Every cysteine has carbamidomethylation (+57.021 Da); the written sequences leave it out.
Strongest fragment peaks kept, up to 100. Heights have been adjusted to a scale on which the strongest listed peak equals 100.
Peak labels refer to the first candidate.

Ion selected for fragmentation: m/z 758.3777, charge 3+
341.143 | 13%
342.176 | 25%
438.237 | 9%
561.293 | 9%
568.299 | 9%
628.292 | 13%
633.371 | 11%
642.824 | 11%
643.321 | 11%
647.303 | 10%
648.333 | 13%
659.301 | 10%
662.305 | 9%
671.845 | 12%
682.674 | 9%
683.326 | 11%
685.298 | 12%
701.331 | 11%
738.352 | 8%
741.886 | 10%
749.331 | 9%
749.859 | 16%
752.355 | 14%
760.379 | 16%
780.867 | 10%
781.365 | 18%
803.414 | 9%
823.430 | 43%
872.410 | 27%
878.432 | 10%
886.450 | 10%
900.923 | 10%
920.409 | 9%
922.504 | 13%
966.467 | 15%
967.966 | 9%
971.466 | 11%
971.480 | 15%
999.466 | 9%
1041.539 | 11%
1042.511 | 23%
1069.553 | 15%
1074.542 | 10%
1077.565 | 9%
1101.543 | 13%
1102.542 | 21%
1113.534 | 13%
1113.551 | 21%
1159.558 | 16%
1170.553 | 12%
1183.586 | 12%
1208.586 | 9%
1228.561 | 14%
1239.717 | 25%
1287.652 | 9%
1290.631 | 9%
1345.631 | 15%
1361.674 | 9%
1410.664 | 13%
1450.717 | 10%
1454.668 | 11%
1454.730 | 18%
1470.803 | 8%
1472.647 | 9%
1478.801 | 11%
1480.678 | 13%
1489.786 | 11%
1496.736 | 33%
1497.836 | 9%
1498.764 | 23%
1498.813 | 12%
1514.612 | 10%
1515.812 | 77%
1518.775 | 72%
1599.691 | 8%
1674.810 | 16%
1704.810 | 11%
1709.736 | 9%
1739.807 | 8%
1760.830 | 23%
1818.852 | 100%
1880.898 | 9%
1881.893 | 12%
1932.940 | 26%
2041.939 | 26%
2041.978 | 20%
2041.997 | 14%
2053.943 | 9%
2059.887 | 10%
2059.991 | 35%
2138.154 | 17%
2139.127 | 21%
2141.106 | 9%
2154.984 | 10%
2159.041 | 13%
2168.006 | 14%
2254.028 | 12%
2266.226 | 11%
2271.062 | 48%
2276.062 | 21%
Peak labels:
y17: 1818.852
y19: 2059.991
y7: 872.410
b3: 342.176
y9: 1042.511
y10: 1113.551
y19-H2O: 2041.978
y14(2+): 781.365
y15: 1674.810
y18(2+): 966.467
y12: 1345.631
prec-H2O(3+): 752.355
y8: 971.466
y17-H2O(2+): 900.923
b4-NH3: 438.237
Candidates, best first:
1. VNQIGSLSETMAAVQM(ox)AQHNK	secure
Modifications: oxidation on M16
Elemental formula: C93H157N29O33S2
Monoisotopic mass: 2272.0940 Da
Backbone bonds with an ion: 10 of 20
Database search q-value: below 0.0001
Protein: Enolase (eno, A0A3M7TCH9)
Protein's organism: Chryseobacterium nematophagum
Measured neutral mass: 2272.111 Da

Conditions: The sample derives from Chryseobacterium nematophagum. The sample: material: culture supernatant (secreted proteins); time: overnight culture; extract: TCA precipitation. Enzymatic digestion was performed using trypsin. Spectra from timsTOF HT.